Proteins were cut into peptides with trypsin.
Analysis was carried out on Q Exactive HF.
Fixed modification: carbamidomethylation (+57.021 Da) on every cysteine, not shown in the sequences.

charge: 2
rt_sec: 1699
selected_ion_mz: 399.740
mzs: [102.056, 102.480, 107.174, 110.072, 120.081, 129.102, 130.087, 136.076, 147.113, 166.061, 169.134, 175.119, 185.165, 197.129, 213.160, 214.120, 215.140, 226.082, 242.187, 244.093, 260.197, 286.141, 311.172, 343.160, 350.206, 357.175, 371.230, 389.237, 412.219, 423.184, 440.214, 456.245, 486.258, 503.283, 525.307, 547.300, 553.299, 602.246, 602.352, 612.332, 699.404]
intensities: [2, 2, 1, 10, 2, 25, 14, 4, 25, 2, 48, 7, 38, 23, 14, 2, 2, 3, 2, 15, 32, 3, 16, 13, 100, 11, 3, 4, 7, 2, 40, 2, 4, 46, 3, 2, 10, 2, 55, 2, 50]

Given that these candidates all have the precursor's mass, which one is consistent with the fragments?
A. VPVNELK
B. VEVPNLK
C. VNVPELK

Answer: A
Matched b and y ion counts: 8 for A, 4 for B and 6 for C.

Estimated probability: 0.99
Explained peaks:
147.113	y1 +K
260.197	y2 +L
389.237	y3 +E
503.283	y4 +N
602.352	y5 +V
699.404	y6 +P
350.206	y6++
197.129	b2 +VP
129.102	y1-H2O
130.087	y1-NH3
242.187	y2-H2O
371.230	y3-H2O
486.258	y4-NH3
169.134	a2
214.120	int(VN)
226.082	int(NE-H2O)
244.093	int(NE)
311.172	int(PVN)
343.160	int(VNE)
357.175	int(NEL)
440.214	int(PVNE)
456.245	int(VNEL)
553.299	int(PVNEL)
102.056	E immonium